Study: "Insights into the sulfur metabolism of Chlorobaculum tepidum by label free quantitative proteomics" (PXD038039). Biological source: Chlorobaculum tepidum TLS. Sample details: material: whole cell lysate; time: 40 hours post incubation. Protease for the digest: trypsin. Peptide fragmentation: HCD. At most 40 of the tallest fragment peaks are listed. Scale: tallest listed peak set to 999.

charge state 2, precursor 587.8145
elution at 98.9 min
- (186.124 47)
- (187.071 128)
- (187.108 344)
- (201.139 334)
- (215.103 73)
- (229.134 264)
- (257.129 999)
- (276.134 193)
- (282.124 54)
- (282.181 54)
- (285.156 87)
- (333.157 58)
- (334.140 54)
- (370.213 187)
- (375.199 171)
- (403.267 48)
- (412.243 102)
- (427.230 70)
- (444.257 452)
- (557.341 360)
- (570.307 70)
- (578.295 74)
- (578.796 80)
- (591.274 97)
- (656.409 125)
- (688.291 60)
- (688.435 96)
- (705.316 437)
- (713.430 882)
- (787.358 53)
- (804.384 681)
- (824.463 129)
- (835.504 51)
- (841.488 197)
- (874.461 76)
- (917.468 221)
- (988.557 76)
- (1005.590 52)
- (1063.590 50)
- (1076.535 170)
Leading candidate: GEFQGVLPTAR
Assignment confidence: 99%
Also possible: -
Mods: none; Error: +0.2 ppm; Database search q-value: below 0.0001; Taxon: Chlorobaculum tepidum
Peak labels:
- (186.124 47) [?]
- (187.071 128) [b2]
- (187.108 344) [?]
- (201.139 334) [?]
- (215.103 73) [?]
- (229.134 264) [?]
- (257.129 999) [?]
- (276.134 193) [?]
- (282.124 54) [?]
- (282.181 54) [?]
- (285.156 87) [internal QGV]
- (333.157 58) [internal FQG]
- (334.140 54) [b3]
- (370.213 187) [?]
- (375.199 171) [?]
- (403.267 48) [?]
- (412.243 102) [y8-H2O^2]
- (427.230 70) [y4-NH3]
- (444.257 452) [y4]
- (557.341 360) [y5]
- (570.307 70) [?]
- (578.295 74) [?]
- (578.796 80) [?]
- (591.274 97) [?]
- (656.409 125) [y6]
- (688.291 60) [?]
- (688.435 96) [?]
- (705.316 437) [?]
- (713.430 882) [y7]
- (787.358 53) [?]
- (804.384 681) [?]
- (824.463 129) [y8-NH3]
- (835.504 51) [?]
- (841.488 197) [y8]
- (874.461 76) [?]
- (917.468 221) [?]
- (988.557 76) [y9]
- (1005.590 52) [?]
- (1063.590 50) [?]
- (1076.535 170) [?]